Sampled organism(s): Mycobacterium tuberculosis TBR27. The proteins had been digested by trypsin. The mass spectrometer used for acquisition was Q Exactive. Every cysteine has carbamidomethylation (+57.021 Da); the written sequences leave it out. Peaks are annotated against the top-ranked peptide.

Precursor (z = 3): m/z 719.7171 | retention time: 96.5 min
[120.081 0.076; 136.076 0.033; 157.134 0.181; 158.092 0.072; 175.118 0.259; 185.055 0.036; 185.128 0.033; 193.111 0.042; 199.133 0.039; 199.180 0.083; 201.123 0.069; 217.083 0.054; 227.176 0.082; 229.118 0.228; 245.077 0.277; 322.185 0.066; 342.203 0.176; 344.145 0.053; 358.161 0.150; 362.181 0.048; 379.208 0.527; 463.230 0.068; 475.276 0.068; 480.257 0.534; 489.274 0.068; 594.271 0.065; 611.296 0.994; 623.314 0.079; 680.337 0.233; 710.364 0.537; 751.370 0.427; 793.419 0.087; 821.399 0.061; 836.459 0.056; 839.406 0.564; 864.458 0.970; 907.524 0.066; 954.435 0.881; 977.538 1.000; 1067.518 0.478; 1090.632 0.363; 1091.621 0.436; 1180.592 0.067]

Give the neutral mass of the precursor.
The m/z less the proton mass (1.00728), all multiplied by 3, is 2156.129 Da.

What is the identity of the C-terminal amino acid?
The residue is arginine (R).

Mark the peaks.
[(175.118, "y1"), (322.185, "y2"), (379.208, "y3"), (480.257, "y4"), (611.296, "y5"), (710.364, "y6"), (839.406, "y7"), (954.435, "y8"), (1067.518, "y9"), (1180.592, "y10"), (185.128, "b2"), (623.314, "b6"), (680.337, "b7"), (751.370, "b8"), (864.458, "b9"), (977.538, "b10"), (489.274, "b10 2+"), (1090.632, "b11"), (158.092, "y1-NH3"), (362.181, "y3-NH3"), (463.230, "y4-NH3"), (594.271, "y5-NH3"), (821.399, "y7-H2O"), (157.134, "a2"), (836.459, "a9"), (199.180, "internal LL-CO"), (201.123, "internal LD-CO"), (217.083, "internal DE-CO"), (227.176, "internal LL"), (229.118, "internal LD"), (245.077, "internal DE"), (342.203, "internal ILD"), (344.145, "internal DEV"), (358.161, "internal LDE"), (120.081, "F immonium"), (1091.621, "b11 iso1")]

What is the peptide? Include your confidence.
AITAEHGALLILDEVMTGFR
ID confidence: 0.99

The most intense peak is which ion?
The peak at m/z 977.538 is b10: the first 10 residues (AITAEHGALL), charge 1+.

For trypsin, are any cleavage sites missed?
None were missed.